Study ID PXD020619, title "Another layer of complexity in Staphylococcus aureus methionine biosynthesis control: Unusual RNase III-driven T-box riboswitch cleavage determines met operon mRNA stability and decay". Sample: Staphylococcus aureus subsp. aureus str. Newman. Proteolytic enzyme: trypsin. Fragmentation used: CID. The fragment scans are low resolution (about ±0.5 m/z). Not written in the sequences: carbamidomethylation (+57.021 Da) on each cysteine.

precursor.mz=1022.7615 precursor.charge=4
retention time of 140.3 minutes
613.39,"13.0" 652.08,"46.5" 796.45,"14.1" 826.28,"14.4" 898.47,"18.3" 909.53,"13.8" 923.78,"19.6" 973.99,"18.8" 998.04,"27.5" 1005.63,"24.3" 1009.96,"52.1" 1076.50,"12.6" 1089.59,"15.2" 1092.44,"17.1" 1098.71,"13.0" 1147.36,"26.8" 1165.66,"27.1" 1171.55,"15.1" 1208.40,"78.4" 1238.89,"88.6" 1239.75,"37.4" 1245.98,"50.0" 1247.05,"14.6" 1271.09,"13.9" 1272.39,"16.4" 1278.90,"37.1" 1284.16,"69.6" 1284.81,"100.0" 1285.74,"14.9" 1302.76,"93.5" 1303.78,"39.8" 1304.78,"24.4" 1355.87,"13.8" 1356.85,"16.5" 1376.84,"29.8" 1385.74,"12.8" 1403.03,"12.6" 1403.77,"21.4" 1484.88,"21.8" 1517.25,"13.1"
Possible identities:
- THDIEAEIFDLAEKPLNQLDFSGTTPSIDEIKQNMK: 0.95
- THDIEAEIFDLAEKPLNQLDFSGTTPAIDEIKQNM[Oxidation]K: 0.05
Different peptides fit this precursor.
Calculated monoisotopic mass: 4087.0096 Da | Precursor error: +1.8 ppm | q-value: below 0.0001
Assigned peaks for the leading candidate: 1284.81 b11; 1302.76 y11; 1238.89 y22^2+; 1208.40 y32^3+; 1245.98 y33^3+; 652.08 y11^2+; 1303.78 y11 isotope; 1147.36 b20^2+; 1005.63 y8; 1484.88 b13; 1403.77 y12; 898.47 y16^2+; 1089.59 b19^2+; 1171.55 b10; 1285.74 b11 isotope; 826.28 y22^3+; 796.45 b7; 909.53 b8; 1355.87 b12; 1517.25 y27^2+; 1098.71 y29^3+; 1076.50 y19^2+; 1403.03 y25^2+